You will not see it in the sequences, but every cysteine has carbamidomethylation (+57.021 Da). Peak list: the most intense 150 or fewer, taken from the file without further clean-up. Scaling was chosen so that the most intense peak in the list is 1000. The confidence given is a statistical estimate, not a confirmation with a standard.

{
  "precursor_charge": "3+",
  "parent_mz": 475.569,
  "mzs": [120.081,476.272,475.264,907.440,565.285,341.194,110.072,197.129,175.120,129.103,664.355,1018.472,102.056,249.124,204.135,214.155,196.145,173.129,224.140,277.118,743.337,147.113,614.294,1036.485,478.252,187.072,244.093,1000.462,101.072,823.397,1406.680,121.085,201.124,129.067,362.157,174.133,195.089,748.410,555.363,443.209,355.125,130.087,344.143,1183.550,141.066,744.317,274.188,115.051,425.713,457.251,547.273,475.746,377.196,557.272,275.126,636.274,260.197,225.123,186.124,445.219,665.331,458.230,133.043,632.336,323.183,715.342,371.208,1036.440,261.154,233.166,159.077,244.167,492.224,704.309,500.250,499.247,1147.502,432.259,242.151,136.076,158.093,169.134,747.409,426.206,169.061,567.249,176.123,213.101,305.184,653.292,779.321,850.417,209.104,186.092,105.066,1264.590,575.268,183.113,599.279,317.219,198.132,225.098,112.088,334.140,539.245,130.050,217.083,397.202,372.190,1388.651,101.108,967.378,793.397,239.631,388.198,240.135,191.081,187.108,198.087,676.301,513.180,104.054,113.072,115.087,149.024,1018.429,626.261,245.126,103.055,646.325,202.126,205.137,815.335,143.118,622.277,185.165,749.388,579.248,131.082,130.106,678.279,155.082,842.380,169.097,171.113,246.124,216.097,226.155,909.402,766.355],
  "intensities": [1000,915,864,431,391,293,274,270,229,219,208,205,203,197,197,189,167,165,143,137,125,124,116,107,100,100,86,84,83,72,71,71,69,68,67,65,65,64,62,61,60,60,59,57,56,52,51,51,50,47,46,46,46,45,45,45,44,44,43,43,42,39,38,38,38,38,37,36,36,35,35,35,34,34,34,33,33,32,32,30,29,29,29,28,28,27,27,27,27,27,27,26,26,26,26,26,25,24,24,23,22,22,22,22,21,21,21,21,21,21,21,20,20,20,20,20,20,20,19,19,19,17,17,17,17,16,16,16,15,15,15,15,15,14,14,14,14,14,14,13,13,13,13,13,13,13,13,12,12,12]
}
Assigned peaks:
a1	101.072
imm(K)	101.108
imm(E)	102.056
imm(H)	110.072
int GG	115.051
imm(F)	120.081
imm(F) iso1	121.085
y1-H2O	129.103
y1-NH3	130.087
y1-H2O iso1	130.106
y1	147.113
int EG-CO	159.077
int EG-H2O	169.061
y2-H2O	186.124
int EG	187.072
y2-NH3	187.108
int HG	195.089
y2	204.135
y2 iso1	205.137
a2	214.155
b2-H2O	224.140
int SH	225.098
b2-NH3	225.123
y4++	239.631
b2	242.151
int EGG	244.093
int FE-CO	249.124
int HH	275.126
int FE	277.118
y3-H2O	323.183
int FEG	334.140
y3	341.194
int SHH	362.157
b3-H2O	371.208
b3-NH3	372.190
y7-H2O++	388.198
y7++	397.202
y8++	425.713
y9-H2O++	445.219
y4	478.252
b4-H2O	500.250
y5-H2O	547.273
b5-H2O	557.272
y5	565.285
b6-H2O	614.294
y6	664.355
b7-H2O	743.337
b7-NH3	744.317
y7	793.397
y8	850.417
y9	907.440
y10-H2O	1018.472
y10	1036.485
y11	1183.550
What it could be:
  QLFEGGEVSHHGK, probability 99%
Calculated monoisotopic mass: 1423.6844 Da; Matched intensity: 53%; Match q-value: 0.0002; Protein: F420-dependent glucose-6-phosphate dehydrogenase (fgd4, A0ABY3YWL5); Residues: 136-148; Species: Streptomyces rimosus; Order not fixed by the main ion series: Q1-L2

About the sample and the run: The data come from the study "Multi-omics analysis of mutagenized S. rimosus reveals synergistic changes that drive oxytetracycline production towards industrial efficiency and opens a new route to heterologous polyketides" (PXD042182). Sample: Streptomyces rimosus subsp. rimosus. Digestion protease: trypsin. The spectra were recorded on Q Exactive HF. The software merged each recognised isotope cluster into one peak at charge 1.